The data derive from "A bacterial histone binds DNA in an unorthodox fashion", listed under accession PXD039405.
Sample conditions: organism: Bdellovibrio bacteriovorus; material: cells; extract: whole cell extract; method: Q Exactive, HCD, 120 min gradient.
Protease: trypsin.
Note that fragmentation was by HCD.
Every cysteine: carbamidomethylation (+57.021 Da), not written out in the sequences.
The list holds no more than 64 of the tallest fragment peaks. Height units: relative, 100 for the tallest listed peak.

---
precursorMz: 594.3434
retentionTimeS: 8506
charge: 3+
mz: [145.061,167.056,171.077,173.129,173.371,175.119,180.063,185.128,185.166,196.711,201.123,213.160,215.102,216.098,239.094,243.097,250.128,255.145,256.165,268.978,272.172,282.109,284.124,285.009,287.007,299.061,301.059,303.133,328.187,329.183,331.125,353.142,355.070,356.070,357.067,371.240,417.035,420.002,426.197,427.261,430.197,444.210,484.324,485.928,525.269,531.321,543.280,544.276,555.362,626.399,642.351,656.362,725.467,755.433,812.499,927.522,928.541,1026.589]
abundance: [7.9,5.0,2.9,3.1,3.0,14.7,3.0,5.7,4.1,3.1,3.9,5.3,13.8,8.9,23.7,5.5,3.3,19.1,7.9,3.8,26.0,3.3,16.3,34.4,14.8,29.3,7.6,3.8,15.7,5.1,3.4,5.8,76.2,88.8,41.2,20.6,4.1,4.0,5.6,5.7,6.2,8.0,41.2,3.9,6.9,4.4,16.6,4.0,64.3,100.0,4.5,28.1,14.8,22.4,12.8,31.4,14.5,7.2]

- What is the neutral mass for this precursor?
  1780.008 Da, found by subtracting 1.00728 from the m/z and multiplying the difference by 3.

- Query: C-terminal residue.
  The residue is arginine (R).

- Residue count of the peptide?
  It contains 18 residues.

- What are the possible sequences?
  SGAIDVLVVDSVAALVPR
Match probability: 99%

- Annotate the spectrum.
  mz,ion
175.119,y1
272.172,y2
371.240,y3
484.324,y4
555.362,y5
626.399,y6
725.467,y7
812.499,y8
927.522,y9
1026.589,y10
145.061,b2
216.098,b3
329.183,b4
444.210,b5
543.280,b6
656.362,b7
755.433,b8
255.145,y2-NH3
426.197,b5-H2O
525.269,b6-H2O
185.128,int AI
185.166,int VL-CO
213.160,int VL
215.102,int DV
256.165,int AAL
328.187,int IDV